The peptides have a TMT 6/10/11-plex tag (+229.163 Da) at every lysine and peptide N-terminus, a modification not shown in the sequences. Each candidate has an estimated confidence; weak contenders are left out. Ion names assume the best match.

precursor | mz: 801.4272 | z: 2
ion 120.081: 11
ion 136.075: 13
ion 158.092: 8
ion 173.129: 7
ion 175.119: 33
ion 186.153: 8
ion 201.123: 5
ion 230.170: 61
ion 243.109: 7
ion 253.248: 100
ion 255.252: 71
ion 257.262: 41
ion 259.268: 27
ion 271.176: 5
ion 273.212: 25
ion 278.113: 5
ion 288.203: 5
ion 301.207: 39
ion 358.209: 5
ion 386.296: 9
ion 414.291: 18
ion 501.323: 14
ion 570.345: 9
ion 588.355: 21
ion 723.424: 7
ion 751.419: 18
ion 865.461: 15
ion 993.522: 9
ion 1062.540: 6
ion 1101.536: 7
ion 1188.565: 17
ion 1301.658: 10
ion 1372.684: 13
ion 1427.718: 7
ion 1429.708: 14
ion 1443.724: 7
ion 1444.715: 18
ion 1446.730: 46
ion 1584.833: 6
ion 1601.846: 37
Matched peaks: 175.119 [y1 +R]; 288.203 [y2 +L]; 1101.536 [y9]; 1188.565 [y10 +S]; 1301.658 [y11 +L]; 301.207 [b1 +A]; 414.291 [b2 +L]; 501.323 [b3 +S]; 588.355 [b4 +S]; 751.419 [b5 +Y]; 865.461 [b6 +N]; 993.522 [b7 +Q]; 158.092 [y1-NH3]; 271.176 [y2-NH3]; 358.209 [y3-NH3]; 570.345 [b4-H2O]; 1062.540 [b8-H2O]; 273.212 [a1]; 386.296 [a2]; 723.424 [a5]; 1601.846 [prec]; 120.081 [imm(F)]; 136.075 [imm(Y)]; 230.170 [cleaved tag]
Candidate: ALSSYNQSFSLR (prob. 99%)
Theoretical neutral mass: 1600.8412 Da; Matched intensity: 51%; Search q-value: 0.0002; Residues the ladder does not order: S8-S10

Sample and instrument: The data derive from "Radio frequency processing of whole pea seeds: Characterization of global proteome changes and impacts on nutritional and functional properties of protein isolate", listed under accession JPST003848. The sample originates from Lathyrus oleraceus subsp. oleraceus. Sample details: material: seed protein isolate. Digestion of the proteins employed trypsin. The instrument used was Q Exactive.